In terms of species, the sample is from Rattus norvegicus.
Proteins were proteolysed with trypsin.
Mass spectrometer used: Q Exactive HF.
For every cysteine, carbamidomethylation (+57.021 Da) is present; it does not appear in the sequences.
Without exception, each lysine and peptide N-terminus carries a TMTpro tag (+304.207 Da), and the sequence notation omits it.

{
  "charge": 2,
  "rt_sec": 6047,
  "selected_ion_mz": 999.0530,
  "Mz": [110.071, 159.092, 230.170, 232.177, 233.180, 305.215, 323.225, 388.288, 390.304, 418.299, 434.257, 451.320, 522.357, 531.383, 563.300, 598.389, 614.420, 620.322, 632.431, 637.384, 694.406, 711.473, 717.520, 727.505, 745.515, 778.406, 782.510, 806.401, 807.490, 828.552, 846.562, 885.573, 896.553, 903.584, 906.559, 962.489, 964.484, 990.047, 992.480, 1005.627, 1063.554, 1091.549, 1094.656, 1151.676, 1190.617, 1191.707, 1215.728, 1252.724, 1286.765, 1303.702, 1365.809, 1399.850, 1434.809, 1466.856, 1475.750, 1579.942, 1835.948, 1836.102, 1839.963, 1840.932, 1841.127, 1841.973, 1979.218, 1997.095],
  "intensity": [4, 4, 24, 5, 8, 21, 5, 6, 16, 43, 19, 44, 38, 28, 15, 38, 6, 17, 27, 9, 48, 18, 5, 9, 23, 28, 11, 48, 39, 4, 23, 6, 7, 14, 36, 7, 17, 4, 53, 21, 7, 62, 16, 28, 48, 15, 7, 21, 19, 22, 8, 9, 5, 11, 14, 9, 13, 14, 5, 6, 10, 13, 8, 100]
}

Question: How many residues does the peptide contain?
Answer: 12 amino acid residues.

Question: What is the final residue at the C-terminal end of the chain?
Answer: Residue: lysine (K).

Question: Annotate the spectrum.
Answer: y_1 +K (451.320) | y_2 +A (522.357) | y_3 +D (637.384) | y_4 +G (694.406) | y_5 +I (807.490) | y_6 +V (906.559) | y_7 +V (1005.627) | y_8 +W (1191.707) | y_10 +GW (1434.809) | b_1 +E (434.257) | b_2 +E (563.300) | b_3 +G (620.322) | b_4 +W (806.401) | b_5 +W (992.480) | b_6 +V (1091.549) | b_7 +V (1190.617) | b_8 +I (1303.702) | b_10 +GD (1475.750) | a_4 (778.406) | a_5 (964.484) | a_6 (1063.554) | precursor-H2O++ (990.047) | precursor (1997.095) | immonium W (159.092) | intact tag (305.215)

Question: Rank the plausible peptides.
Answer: EEGWWVVIGDAK (prob. 0.99)